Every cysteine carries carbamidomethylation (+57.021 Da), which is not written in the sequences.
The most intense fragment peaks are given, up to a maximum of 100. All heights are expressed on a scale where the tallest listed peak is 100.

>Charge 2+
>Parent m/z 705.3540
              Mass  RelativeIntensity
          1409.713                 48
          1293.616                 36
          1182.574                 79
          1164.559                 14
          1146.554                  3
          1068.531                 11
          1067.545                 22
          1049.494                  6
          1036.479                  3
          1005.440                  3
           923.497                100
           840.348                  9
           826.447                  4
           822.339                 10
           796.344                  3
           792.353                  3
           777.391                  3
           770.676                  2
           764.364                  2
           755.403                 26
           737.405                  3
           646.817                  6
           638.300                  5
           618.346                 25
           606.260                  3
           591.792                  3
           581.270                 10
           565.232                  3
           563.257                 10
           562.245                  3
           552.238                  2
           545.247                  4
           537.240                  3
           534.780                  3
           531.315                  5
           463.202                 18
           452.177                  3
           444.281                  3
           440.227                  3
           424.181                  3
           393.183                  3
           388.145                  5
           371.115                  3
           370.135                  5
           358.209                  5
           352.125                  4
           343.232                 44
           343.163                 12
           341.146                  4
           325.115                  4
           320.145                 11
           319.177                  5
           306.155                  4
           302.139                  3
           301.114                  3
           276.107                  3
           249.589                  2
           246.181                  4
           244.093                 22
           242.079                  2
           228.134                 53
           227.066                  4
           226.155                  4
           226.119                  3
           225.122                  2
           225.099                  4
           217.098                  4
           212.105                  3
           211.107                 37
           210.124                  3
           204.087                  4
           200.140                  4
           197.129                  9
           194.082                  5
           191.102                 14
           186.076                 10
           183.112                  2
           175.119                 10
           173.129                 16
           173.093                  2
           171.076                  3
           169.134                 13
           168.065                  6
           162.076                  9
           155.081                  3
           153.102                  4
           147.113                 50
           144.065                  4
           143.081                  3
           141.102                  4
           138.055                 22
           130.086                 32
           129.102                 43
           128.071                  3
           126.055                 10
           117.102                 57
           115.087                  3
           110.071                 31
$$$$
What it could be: {"VQDGSPAHSSTPVK": 0.99}
Modifications: none | Formula: C59H96N18O22 | Monoisotopic mass: 1408.6947 Da | Share of listed intensity explained: 62% | Bond coverage: 11 of 13 | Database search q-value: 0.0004 | Neutral mass: 1408.693 Da | Specificity: one end was not made by the enzyme | Residues whose order the peaks leave open: V1-Q2, G4-S5
Fragment assignments:
147.113  y1
246.181  y2
343.232  y3
444.281  y4
531.315  y5
618.346  y6
755.403  y7
826.447  y8
923.497  y9
1067.545  y11
1182.574  y12
591.792  y12++
228.134  b2
343.163  b3
792.353  b8
129.102  y1-H2O
130.086  y1-NH3
1164.559  y12-H2O
1293.616  y13-NH3
646.817  y13-H2O++
210.124  b2-H2O
211.107  b2-NH3
200.140  a2
764.364  a8
169.134  int. PV-CO
197.129  int. PV
225.099  int. HS
244.093  int. QD
301.114  int. QDG
306.155  int. PAH
388.145  int. QDGS
581.270  int. PAHSST
110.071  imm. H

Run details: Organisms in this study: Spodoptera frugiperda and Trichoplusia ni. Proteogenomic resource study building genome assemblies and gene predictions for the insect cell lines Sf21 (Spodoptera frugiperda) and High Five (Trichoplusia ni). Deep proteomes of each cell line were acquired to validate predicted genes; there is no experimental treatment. The sample: strain: Sf21; material: cells; extract: tryptic peptides, high pH reversed-phase prefractionated; method: MaxQuant Andromeda peak list, HCD FTMS. The digest was prepared with trypsin. The software merged each recognised isotope cluster into one peak at charge 1.